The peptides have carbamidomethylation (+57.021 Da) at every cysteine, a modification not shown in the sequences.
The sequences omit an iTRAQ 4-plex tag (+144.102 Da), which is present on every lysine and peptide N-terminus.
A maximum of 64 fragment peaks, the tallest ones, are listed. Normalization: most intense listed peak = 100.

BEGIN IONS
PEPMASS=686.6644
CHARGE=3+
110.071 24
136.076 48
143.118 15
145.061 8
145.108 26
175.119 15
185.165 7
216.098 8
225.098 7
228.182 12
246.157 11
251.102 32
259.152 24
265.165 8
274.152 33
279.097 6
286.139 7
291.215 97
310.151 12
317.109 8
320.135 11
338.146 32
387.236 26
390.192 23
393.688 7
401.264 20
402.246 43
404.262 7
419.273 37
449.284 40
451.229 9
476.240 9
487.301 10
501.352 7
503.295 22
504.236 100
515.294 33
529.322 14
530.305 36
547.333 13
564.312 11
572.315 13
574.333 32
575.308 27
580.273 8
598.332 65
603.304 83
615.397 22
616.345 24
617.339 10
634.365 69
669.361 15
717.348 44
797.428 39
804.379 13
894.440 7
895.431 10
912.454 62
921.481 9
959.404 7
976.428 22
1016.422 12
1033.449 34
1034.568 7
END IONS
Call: NMNVNSGDGIDYSQQK (confidence 0.99)
Modifications: only the fixed ones | Formula: C79[13C]6H136N24[15N]2O31S | Precursor mass error: -0.7 ppm | Cleavages seen: 14 of 15 | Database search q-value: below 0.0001 | Source protein: Parkin coregulated gene protein homolog (Pacrg, Q9DAK2) | Order not fixed by the main ion series: G7-D8
Annotation:
y1	291.22
y2	419.27
y3	547.33
y4	634.37
y5	797.43
y6	912.45
b1	259.15
b2	390.19
b3	504.24
b4	603.30
b5	717.35
b6	804.38
b8	976.43
b9	1033.45
y2-H2O	401.26
y2-NH3	402.25
y3-H2O	529.32
y3-NH3	530.31
y4-NH3	617.34
y6-H2O	894.44
y6-NH3	895.43
b8-NH3	959.40
b9-NH3	1016.42
a3	476.24
a4	575.31
int(SG)	145.06
int(SQ)	216.10
int(YS)	251.10
int(DY)	279.10
int(DGI)	286.14
int(SGDG)	317.11
immonium Y	136.08
cleaved tag	145.11

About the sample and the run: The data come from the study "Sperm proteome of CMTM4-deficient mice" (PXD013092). This one is from Mus musculus. The sample: material: sperm; itraq mix: Cmtm4 knockout and wild type. Enzymatic digestion was performed using trypsin. MS used: Q Exactive.